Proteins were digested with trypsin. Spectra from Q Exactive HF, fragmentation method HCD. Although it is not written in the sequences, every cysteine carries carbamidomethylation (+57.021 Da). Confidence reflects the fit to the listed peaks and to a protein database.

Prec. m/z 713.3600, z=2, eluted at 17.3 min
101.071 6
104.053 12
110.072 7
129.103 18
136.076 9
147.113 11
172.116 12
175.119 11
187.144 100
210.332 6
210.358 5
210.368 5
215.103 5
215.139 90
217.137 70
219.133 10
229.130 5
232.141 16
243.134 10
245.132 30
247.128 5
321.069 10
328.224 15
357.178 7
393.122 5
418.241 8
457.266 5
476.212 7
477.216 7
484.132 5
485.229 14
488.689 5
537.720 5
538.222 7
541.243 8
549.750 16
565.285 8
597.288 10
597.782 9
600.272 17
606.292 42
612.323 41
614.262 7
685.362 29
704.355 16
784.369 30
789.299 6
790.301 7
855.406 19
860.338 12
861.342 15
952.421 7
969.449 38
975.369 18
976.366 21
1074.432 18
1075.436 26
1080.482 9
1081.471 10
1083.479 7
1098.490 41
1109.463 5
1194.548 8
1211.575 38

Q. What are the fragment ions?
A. 147.113: y(1) | 418.241: y(3) | 612.323: y(5) | 784.369: y(7) | 855.406: y(8) | 969.449: y(9) | 485.229: y(9)++ | 1098.490: y(10) | 549.750: y(10)++ | 1211.575: y(11) | 606.292: y(11)++ | 215.139: b(2) | 328.224: b(3) | 457.266: b(4) | 129.103: y(1)-H2O | 952.421: y(9)-NH3 | 1080.482: y(10)-H2O | 1081.471: y(10)-NH3 | 1194.548: y(11)-NH3 | 597.288: y(11)-H2O++ | 597.782: y(11)-NH3++ | 187.144: a(2) | 704.355: precursor-H2O++ | 243.134: internal IE | 357.178: internal IEN | 110.072: H immonium

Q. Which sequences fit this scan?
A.
1) TIIENAGDGHRDK | 0.99

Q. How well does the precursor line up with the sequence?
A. Theoretical m/z 713.3577; mass error +3.3 ppm.

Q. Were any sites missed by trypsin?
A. Yes: after R11 (1 in all).